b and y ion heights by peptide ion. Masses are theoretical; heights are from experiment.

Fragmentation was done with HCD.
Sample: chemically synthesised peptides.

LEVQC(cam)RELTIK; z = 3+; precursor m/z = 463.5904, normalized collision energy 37
147.113 (100) <y1>;
243.134 (51) <b2>;
260.197 (44) <y2>;
361.245 (12) <y3>;
458.221 (3) <b7^2+>;
460.255 (5) <y7^2+>;
474.329 (3) <y4>;
524.284 (18) <y8^2+>;
573.819 (32) <y9^2+>;
638.340 (17) <y10^2+>;
786.393 (14) <b6>;
915.435 (12) <b7>;
919.503 (22) <y7>;
1047.562 (20) <y8>;
1129.567 (7) <b9>

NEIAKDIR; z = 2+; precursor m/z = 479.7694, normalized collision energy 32
175.119 (9) <y1>;
244.093 (48) <b2>;
266.166 (1) <y4^2+>;
288.203 (100) <y2>;
301.685 (4) <y5^2+>;
357.177 (16) <b3>;
358.227 (11) <y6^2+>;
403.230 (10) <y3>;
422.748 (6) <y7^2+>;
531.325 (16) <y4>;
602.362 (61) <y5>;
671.336 (17) <b6>;
715.446 (43) <y6>;
844.489 (3) <y7>

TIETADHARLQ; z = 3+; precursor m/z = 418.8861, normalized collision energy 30
147.076 (22) <y1>;
215.139 (35) <b2>;
260.160 (8) <y2>;
312.682 (45) <y5^2+>;
344.182 (4) <b3>;
370.196 (27) <y6^2+>;
405.714 (28) <y7^2+>;
416.262 (19) <y3>;
456.238 (58) <y8^2+>;
487.299 (58) <y4>;
498.249 (2) <b9^2+>;
520.760 (100) <y9^2+>;
577.302 (16) <y10^2+>;
624.358 (47) <y5>;
739.385 (29) <y6>;
810.422 (26) <y7>;
911.469 (11) <y8>;
1040.512 (2) <y9>

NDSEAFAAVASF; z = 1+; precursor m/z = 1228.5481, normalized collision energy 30
230.077 (41) <b2>;
446.152 (26) <b4>;
517.189 (100) <b5>;
664.257 (50) <b6>;
735.294 (92) <b7>;
806.332 (88) <b8>;
905.400 (42) <b9>